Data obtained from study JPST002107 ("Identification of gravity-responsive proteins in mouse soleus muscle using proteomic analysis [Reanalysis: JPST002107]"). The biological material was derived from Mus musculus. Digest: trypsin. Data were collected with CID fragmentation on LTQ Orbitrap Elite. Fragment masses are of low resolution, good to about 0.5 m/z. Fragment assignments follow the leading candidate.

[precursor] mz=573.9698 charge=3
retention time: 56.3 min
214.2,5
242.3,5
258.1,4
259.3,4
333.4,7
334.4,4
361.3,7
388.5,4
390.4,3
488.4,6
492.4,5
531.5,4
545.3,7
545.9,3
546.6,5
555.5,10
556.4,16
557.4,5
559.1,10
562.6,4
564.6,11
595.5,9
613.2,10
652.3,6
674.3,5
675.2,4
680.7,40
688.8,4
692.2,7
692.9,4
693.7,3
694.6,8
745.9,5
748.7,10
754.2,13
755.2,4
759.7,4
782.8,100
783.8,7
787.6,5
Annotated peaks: 488.4 y9 2+ | 545.9 y10 2+ +D | 595.5 y11 2+ +V | 680.7 y13 2+ +GL | 754.2 y14 2+ +F | 782.8 y15 2+ +G | 555.5 y16 3+ +V | 214.2 b3 +GVG | 361.3 b4 +F | 531.5 b6 +GL | 787.6 b16 2+ | 556.4 y6-H2O
Best match: GVGFGLVDSEK(cam)DAAVAK (low, 50%); alternatively GVGFGLVDSEKD(cam)AAVAK (very low, 10%); alternatively GVGFGLVDSE(cam)KDAAVAK (very low, 10%)
These differ only in where the modification sits.